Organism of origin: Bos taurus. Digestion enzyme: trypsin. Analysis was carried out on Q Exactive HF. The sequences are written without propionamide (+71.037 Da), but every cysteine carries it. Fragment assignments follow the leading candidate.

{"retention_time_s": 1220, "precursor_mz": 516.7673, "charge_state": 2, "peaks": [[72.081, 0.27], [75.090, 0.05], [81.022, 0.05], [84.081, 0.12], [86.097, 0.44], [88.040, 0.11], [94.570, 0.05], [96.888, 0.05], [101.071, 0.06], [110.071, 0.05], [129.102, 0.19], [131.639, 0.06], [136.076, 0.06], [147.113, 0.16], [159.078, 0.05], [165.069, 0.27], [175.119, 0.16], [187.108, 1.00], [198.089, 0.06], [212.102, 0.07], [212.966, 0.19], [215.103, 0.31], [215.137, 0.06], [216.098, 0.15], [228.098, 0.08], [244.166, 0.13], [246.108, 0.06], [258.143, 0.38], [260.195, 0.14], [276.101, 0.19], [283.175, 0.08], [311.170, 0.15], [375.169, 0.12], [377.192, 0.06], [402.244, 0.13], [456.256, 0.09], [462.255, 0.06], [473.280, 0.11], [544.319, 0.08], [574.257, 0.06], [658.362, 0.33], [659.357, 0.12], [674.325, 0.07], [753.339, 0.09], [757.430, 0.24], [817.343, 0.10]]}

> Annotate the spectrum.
{"175.119": "y1", "402.244": "y4", "473.280": "y5", "544.319": "y6", "658.362": "y7", "757.430": "y8", "276.101": "b2", "375.169": "b3", "456.256": "y5-NH3", "212.102": "b2-CH4SO", "311.170": "b3-CH4SO", "72.081": "Imm-V", "101.071": "Imm-Q"}

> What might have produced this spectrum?
M[+15.9949]QVNAAGAVR
Certainty: 99%
Alternatives: -

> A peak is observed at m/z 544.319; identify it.
The peak at m/z 544.319 is the ion y6, which here means the last 6 residues (AAGAVR), charge 1+.

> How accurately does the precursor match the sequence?
The m/z calculates to 516.7664, so the error is +1.8 ppm.

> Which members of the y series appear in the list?
y1, y4, y5, y6, y7 and y8.